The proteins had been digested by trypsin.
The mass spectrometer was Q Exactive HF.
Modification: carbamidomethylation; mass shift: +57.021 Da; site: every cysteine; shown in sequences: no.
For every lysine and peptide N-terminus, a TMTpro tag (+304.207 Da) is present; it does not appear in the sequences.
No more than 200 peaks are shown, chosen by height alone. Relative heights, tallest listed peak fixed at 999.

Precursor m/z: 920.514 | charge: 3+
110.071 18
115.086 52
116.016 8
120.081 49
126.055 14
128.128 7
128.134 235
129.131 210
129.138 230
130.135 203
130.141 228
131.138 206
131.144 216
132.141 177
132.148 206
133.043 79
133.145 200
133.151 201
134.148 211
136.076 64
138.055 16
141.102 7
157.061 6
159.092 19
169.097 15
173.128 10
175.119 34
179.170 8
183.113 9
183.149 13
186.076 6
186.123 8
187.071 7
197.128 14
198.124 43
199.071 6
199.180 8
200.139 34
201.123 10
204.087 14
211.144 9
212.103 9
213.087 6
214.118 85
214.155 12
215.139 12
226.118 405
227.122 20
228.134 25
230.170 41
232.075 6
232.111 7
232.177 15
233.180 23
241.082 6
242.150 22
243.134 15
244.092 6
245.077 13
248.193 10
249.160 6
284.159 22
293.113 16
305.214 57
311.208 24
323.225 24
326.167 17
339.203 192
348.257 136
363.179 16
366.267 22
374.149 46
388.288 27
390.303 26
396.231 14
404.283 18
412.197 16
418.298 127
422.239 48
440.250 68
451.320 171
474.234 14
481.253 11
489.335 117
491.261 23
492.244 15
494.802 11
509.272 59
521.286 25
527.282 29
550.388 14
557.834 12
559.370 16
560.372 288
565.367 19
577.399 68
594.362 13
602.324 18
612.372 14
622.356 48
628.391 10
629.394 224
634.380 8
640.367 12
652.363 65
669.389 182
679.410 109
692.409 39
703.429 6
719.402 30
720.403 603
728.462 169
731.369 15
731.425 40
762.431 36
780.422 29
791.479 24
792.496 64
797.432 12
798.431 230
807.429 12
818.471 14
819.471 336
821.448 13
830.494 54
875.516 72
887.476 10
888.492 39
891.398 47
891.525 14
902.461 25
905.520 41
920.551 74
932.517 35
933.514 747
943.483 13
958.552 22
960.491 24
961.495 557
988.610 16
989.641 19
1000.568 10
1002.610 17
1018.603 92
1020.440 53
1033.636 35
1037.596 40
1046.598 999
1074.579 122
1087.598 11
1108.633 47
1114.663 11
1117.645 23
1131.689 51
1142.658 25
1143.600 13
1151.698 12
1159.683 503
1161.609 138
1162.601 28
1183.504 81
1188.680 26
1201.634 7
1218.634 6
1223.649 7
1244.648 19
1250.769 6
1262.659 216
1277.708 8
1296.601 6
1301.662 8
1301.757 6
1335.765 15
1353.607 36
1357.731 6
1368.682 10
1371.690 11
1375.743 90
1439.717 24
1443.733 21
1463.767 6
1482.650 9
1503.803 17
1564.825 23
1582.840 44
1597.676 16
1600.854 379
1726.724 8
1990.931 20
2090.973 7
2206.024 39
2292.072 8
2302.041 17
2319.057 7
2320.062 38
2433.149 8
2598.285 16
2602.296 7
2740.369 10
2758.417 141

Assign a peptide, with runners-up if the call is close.
  LAACVNLIPQITSIYEW(+31.99)K	90%

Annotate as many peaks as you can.
128.13 reporter ion
128.13 reporter ion
129.13 reporter ion
129.14 reporter ion
130.14 reporter ion
130.14 reporter ion
131.14 reporter ion
131.14 reporter ion
132.14 reporter ion
132.15 reporter ion
133.04 imm(C(cam))
133.15 reporter ion
133.15 reporter ion
134.15 reporter ion
136.08 imm(Y)
159.09 imm(W)
173.13 int. SI-CO
183.11 int. SI-H2O
183.15 int. IP-CO
186.12 int. VN-CO
197.13 int. IT-H2O
198.12 int. PQ-CO
200.14 int. NL-CO
201.12 int. SI
211.14 int. IP
214.12 int. VN
214.16 int. QI-CO
215.14 int. IT
226.12 int. PQ
227.12 int. PQ isotope
228.13 int. NL
232.08 int. AC
242.15 int. QI
293.11 int. YE
305.21 intact tag
339.20 int. IPQ
374.15 int. CVN
390.30 a_1+
418.30 b_1+
440.25 int. PQIT
451.32 y_1+
481.25 y_4++
489.34 b_2+
527.28 int. PQITS
560.37 b_3+
640.37 int. PQITSI
652.36 y_2-NH3+
669.39 y_2+
692.41 a_4+
720.40 b_4+
780.42 y_3-H2O+
791.48 a_5+
798.43 y_3+
819.47 b_5+
905.52 a_6+
933.51 b_6+
943.48 y_4-H2O+
961.50 y_4+
1018.60 a_7+
1046.60 b_7+
1074.58 y_5+
1131.69 a_8+
1142.66 b_8-NH3+
1143.60 y_6-H2O+
1159.68 b_8+
1161.61 y_6+
1244.65 y_7-H2O+
1262.66 y_7+
1357.73 y_8-H2O+
1375.74 y_8+
1503.80 y_9+
1582.84 y_10-H2O+
1600.85 y_10+